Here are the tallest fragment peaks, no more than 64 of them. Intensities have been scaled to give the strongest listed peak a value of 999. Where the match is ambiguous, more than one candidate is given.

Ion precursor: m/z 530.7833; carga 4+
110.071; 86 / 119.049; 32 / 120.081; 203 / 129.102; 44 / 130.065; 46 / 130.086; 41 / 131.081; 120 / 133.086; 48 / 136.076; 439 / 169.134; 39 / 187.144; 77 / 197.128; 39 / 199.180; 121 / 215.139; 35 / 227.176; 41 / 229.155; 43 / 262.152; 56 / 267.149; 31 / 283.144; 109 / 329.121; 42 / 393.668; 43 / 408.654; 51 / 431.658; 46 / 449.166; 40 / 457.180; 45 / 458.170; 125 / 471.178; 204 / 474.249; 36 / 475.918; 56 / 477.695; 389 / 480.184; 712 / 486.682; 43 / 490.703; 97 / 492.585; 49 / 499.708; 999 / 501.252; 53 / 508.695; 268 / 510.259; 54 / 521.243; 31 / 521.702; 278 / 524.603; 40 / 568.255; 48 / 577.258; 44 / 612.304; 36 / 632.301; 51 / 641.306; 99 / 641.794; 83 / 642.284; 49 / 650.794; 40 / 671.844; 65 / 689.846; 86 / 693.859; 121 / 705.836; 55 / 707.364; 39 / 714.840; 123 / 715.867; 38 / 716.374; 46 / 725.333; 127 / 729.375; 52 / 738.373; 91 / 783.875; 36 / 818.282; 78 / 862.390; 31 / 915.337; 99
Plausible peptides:
- IILTLDDITFLHPHGGN[+0.9840]SR [toss-up, 45%]
Peaks accounted for:
262.152,y2
725.333,y7
862.390,y8
612.304,y11^2
783.875,y14^2
227.176,b2
199.180,a2
110.071,immonium H
120.081,immonium F

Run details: The specimen is from Bos taurus. Conditions of this sample: material: rod outer segment membranes. Protein cleavage by trypsin. The instrument in this experiment was Orbitrap Exploris 480; ions were fragmented by HCD.